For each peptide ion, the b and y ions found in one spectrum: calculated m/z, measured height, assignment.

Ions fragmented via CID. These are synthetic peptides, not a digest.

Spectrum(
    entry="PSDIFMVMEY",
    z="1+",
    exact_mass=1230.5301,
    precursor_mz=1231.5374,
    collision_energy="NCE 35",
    data={413.203: (9, "b4"), 442.164: (1, "y3"), 541.233: (2, "y4"), 560.271: (20, "b5"), 672.273: (3, "y5"), 691.312: (56, "b6"), 790.380: (97, "b7"), 819.342: (4, "y6"), 921.421: (54, "b8"), 1047.453: (1, "y8"), 1050.464: (100, "b9")}
)

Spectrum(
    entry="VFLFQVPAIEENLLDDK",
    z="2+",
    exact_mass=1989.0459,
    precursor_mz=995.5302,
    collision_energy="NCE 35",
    data={360.228: (3, "b3"), 377.167: (1, "y3"), 488.235: (2, "y8^2+"), 490.251: (1, "y4"), 507.297: (3, "b4"), 580.296: (1, "y10^2+"), 603.335: (1, "y5"), 628.822: (1, "y11^2+"), 635.355: (7, "b5"), 678.356: (1, "y12^2+"), 717.378: (7, "y6"), 734.424: (27, "b6"), 815.920: (3, "y14^2+"), 831.476: (1, "b7"), 846.420: (3, "y7"), 872.462: (3, "y15^2+"), 902.513: (1, "b8"), 975.463: (9, "y8"), 1015.598: (3, "b9"), 1088.547: (3, "y9"), 1144.640: (1, "b10"), 1159.584: (2, "y10"), 1256.637: (100, "y11"), 1273.683: (1, "b11"), 1355.705: (15, "y12"), 1387.726: (1, "b12"), 1483.764: (5, "y13"), 1500.810: (1, "b13"), 1613.894: (1, "b14"), 1630.832: (2, "y14"), 1728.921: (1, "b15"), 1743.916: (1, "y15"), 1843.948: (1, "b16")}
)

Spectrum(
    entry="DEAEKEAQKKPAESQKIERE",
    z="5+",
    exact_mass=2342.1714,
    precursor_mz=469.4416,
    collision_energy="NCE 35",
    data={148.060: (7, "y1"), 217.106: (88, "y3^2+"), 225.466: (2, "y5^3+"), 245.077: (92, "b2"), 268.152: (2, "y6^3+"), 273.648: (38, "y4^2+"), 287.129: (1, "b5^2+"), 297.163: (3, "y7^3+"), 304.162: (10, "y2"), 316.114: (8, "b3"), 337.695: (13, "y5^2+"), 340.177: (3, "y8^3+"), 351.651: (5, "b6^2+"), 386.531: (7, "b10^3+"), 387.169: (8, "b7^2+"), 396.207: (66, "y10^3+"), 401.725: (11, "y6^2+"), 418.882: (13, "b11^3+"), 433.204: (84, "y3"), 438.905: (59, "y11^3+"), 445.157: (68, "b4"), 445.241: (68, "y7^2+"), 451.199: (44, "b8^2+"), 481.604: (37, "y12^3+"), 485.576: (11, "b13^3+"), 509.762: (26, "y8^2+"), 514.586: (25, "b14^3+"), 515.246: (16, "b9^2+"), 524.290: (23, "y13^3+"), 545.280: (72, "y9^2+"), 546.288: (68, "y4"), 547.969: (90, "y14^3+"), 573.251: (29, "b5"), 579.293: (22, "b10^2+"), 590.983: (59, "y15^3+"), 593.807: (100, "y10^2+"), 599.971: (45, "b16^3+"), 633.681: (89, "y16^3+"), 637.665: (3, "b17^3+"), 657.854: (19, "y11^2+"), 663.338: (3, "b12^2+"), 674.383: (12, "y5"), 676.695: (11, "y17^3+"), 680.680: (4, "b18^3+"), 700.375: (2, "y18^3+"), 702.294: (27, "b6"), 721.902: (7, "y12^2+"), 727.860: (4, "b13^2+"), 743.389: (2, "y19^3+"), 771.376: (4, "b14^2+"), 773.331: (4, "b7"), 802.442: (1, "y6"), 821.450: (2, "y14^2+"), 835.405: (16, "b15^2+"), 889.474: (1, "y7"), 901.390: (1, "b8"), 955.995: (1, "b17^2+"), 1014.540: (1, "y17^2+"), 1018.516: (1, "y8"), 1020.516: (1, "b18^2+"), 1029.485: (1, "b9"), 1089.553: (1, "y9"), 1098.566: (1, "b19^2+"), 1157.580: (1, "b10"), 1186.606: (1, "y10")}
)

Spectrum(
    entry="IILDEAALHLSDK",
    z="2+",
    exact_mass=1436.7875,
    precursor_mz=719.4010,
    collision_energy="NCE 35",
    data={227.175: (10, "b2"), 262.140: (3, "y2"), 340.259: (3, "b3"), 349.172: (16, "y3"), 392.222: (1, "y7^2+"), 427.740: (2, "y8^2+"), 455.286: (7, "b4"), 462.256: (18, "y4"), 492.261: (6, "y9^2+"), 545.319: (1, "b10^2+"), 549.775: (7, "y10^2+"), 584.329: (5, "b5"), 599.315: (41, "y5"), 606.317: (100, "y11^2+"), 646.348: (1, "b12^2+"), 655.366: (7, "b6"), 662.859: (24, "y12^2+"), 712.399: (15, "y6"), 726.403: (8, "b7"), 783.436: (38, "y7"), 839.487: (8, "b8"), 854.473: (37, "y8"), 976.546: (19, "b9"), 983.516: (27, "y9"), 1089.630: (18, "b10"), 1098.543: (42, "y10"), 1176.662: (7, "b11"), 1211.627: (64, "y11"), 1291.689: (10, "b12"), 1324.711: (1, "y12")}
)

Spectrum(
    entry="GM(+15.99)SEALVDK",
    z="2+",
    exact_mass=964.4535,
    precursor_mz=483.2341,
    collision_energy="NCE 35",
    data={147.113: (1, "y1"), 205.064: (11, "b2"), 262.140: (14, "y2"), 292.096: (4, "b3"), 361.208: (10, "y3"), 421.139: (3, "b4"), 454.723: (3, "y8^2+"), 474.292: (100, "y4"), 492.176: (1, "b5"), 545.329: (8, "y5"), 605.260: (4, "b6"), 674.372: (8, "y6"), 704.328: (10, "b7"), 761.404: (48, "y7"), 819.355: (3, "b8")}
)

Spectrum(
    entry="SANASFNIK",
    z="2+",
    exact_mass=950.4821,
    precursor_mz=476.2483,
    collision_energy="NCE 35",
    data={147.113: (3, "y1"), 159.076: (14, "b2"), 260.197: (5, "y2"), 261.158: (1, "y4^2+"), 273.119: (14, "b3"), 340.192: (1, "y6^2+"), 344.156: (35, "b4"), 374.240: (9, "y3"), 397.214: (59, "y7^2+"), 431.188: (11, "b5"), 432.732: (7, "y8^2+"), 521.308: (30, "y4"), 578.257: (3, "b6"), 608.340: (100, "y5"), 679.377: (45, "y6"), 692.300: (3, "b7"), 793.420: (74, "y7"), 805.384: (8, "b8"), 864.457: (1, "y8")}
)

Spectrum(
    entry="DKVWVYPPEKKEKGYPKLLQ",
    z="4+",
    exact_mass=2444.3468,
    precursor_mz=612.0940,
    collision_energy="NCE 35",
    data={244.129: (17, "b2"), 251.173: (1, "y4^2+"), 260.160: (3, "y2"), 265.142: (1, "b4^2+"), 299.700: (4, "y5^2+"), 316.196: (5, "y8^3+"), 343.198: (20, "b3"), 359.210: (3, "y9^3+"), 373.245: (4, "y3"), 381.231: (2, "y6^2+"), 396.208: (6, "b6^2+"), 444.606: (5, "y11^3+"), 444.734: (5, "b7^2+"), 457.587: (2, "b11^3+"), 473.790: (1, "y8^2+"), 487.621: (4, "y12^3+"), 493.261: (9, "b8^2+"), 501.340: (5, "y4"), 519.971: (9, "y13^3+"), 529.277: (22, "b4"), 543.300: (9, "b13^3+"), 552.322: (100, "y14^3+"), 557.782: (8, "b9^2+"), 562.307: (3, "b14^3+"), 598.392: (65, "y5"), 606.677: (4, "y15^3+"), 616.661: (1, "b15^3+"), 628.345: (32, "b5"), 639.700: (12, "y16^3+"), 649.012: (5, "b16^3+"), 666.406: (7, "y11^2+"), 685.877: (4, "b11^2+"), 729.405: (17, "b18^3+"), 734.749: (52, "y18^3+"), 750.398: (6, "b12^2+"), 767.100: (57, "b19^3+"), 777.447: (9, "y19^3+"), 779.454: (72, "y13^2+"), 791.409: (30, "b6"), 814.446: (4, "b13^2+"), 818.477: (14, "y7"), 842.956: (3, "b14^2+"), 888.461: (2, "b7"), 909.512: (33, "y15^2+"), 924.488: (2, "b15^2+"), 946.572: (1, "y8"), 959.046: (8, "y16^2+"), 973.015: (3, "b16^2+"), 1075.615: (4, "y9"), 1093.604: (1, "b18^2+"), 1101.620: (1, "y18^2+"), 1114.557: (2, "b9"), 1165.667: (1, "y19^2+"), 1203.710: (1, "y10"), 1331.805: (1, "y11")}
)

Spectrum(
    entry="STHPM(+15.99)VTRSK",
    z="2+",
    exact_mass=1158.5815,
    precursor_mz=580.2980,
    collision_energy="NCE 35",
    data={189.087: (1, "b2"), 234.145: (5, "y2"), 285.621: (1, "b5^2+"), 326.146: (34, "b3"), 335.155: (1, "b6^2+"), 369.202: (1, "y6^2+"), 385.679: (6, "b7^2+"), 390.246: (4, "y3"), 417.729: (17, "y7^2+"), 423.199: (1, "b4"), 463.729: (7, "b8^2+"), 486.258: (73, "y8^2+"), 491.294: (5, "y4"), 507.245: (10, "b9^2+"), 536.782: (7, "y9^2+"), 570.234: (3, "b5"), 590.362: (3, "y5"), 669.302: (5, "b6"), 737.397: (6, "y6"), 770.350: (33, "b7"), 834.450: (100, "y7"), 926.451: (3, "b8"), 971.509: (1, "y8"), 1013.483: (2, "b9")}
)

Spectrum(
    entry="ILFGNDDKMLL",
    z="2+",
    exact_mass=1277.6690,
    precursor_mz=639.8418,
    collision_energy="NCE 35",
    data={227.175: (9, "b2"), 245.186: (9, "y2"), 310.178: (1, "y5^2+"), 374.244: (5, "b3"), 376.226: (3, "y3"), 431.265: (2, "b4"), 452.232: (3, "b8^2+"), 453.223: (2, "y8^2+"), 504.321: (14, "y4"), 517.752: (31, "b9^2+"), 526.758: (38, "y9^2+"), 545.308: (5, "b5"), 574.294: (100, "b10^2+"), 583.300: (6, "y10^2+"), 619.348: (4, "y5"), 660.335: (3, "b6"), 734.375: (4, "y6"), 775.362: (3, "b7"), 848.418: (3, "y7"), 903.457: (10, "b8"), 905.440: (14, "y8"), 1034.498: (67, "b9"), 1052.508: (33, "y9"), 1147.582: (22, "b10"), 1165.592: (2, "y10")}
)